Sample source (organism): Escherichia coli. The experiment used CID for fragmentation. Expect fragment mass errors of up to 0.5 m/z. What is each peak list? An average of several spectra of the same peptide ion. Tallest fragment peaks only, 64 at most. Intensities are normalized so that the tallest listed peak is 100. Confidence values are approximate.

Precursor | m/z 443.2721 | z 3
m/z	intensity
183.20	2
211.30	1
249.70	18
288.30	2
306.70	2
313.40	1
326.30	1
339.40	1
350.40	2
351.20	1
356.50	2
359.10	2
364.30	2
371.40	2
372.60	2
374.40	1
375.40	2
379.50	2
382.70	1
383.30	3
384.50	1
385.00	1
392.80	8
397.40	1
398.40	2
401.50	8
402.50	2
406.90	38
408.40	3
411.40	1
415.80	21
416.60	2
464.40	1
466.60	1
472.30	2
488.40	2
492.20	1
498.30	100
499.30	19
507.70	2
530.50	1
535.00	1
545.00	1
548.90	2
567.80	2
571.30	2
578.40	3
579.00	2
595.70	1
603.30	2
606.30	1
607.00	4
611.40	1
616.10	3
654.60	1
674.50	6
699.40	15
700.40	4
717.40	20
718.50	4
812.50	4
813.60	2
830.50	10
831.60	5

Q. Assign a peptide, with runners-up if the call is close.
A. M(+15.99)LIIETLPLLR
Est. probability: 99%

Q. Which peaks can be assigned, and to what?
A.
y4²⁺	249.70
y2	288.30
y3-H2O	383.30
y3	401.50
y3 M+1	402.50
b7-H2O²⁺	406.90
b7²⁺	415.80
y4	498.30
y4 M+1	499.30
b6-H2O	699.40
b6-H2O M+1	700.40
b6	717.40
b6 M+1	718.50
b7-H2O	812.50
b7-H2O M+1	813.60
b7	830.50
b7 M+1	831.60

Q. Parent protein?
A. Pantothenate synthetase (panC, P31663), residues 1 to 11.

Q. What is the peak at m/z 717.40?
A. Ion b6 is the peak at m/z 717.40: the first 6 residues (MLIIET), charge 1+.

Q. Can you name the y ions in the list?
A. y2, y3 and y4.

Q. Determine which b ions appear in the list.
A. b6 and b7.